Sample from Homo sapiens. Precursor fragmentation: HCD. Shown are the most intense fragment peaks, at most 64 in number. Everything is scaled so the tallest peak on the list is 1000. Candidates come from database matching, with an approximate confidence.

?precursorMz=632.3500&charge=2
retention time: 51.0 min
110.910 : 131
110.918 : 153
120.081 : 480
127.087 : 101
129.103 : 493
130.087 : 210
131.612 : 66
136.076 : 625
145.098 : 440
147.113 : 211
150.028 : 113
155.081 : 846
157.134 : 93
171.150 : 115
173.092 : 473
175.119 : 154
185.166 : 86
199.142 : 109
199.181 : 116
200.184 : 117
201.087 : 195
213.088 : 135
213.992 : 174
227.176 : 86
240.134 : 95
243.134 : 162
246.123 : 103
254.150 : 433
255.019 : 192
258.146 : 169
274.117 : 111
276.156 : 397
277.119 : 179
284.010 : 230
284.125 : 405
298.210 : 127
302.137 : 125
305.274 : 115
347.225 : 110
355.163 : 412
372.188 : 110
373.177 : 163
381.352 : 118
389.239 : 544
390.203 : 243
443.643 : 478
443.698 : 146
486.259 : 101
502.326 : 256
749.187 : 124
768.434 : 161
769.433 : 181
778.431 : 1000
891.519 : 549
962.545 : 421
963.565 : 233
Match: ATQ[+0.9840]AIFEILEK, 0.90
Calculated mass: 1262.6758 Da; Precursor error: +7.6 ppm; Protein: Bifunctional phosphoribosylaminoimidazole carboxylase/phosphoribosylaminoimidazole succinocarboxamide synthetase (PAICS, P22234); Species: Homo sapiens; Residues the ladder does not order: A1-T2, F6-E7
What each peak is: {"120.081": "imm F", "129.103": "y1-18", "130.087": "y1-17", "145.098": "a2", "147.113": "y1", "155.081": "b2-18", "173.092": "b2", "199.181": "internal-IL-28", "201.087": "internal-Q[+0.9840]A", "227.176": "internal-IL", "243.134": "internal-EI", "258.146": "y2-18", "276.156": "y2", "277.119": "internal-FE", "284.125": "b3-18", "302.137": "b3", "355.163": "b4-18", "373.177": "b4", "389.239": "y3", "390.203": "internal-IFE", "486.259": "b5", "502.326": "y4", "778.431": "y6", "891.519": "y7", "962.545": "y8"}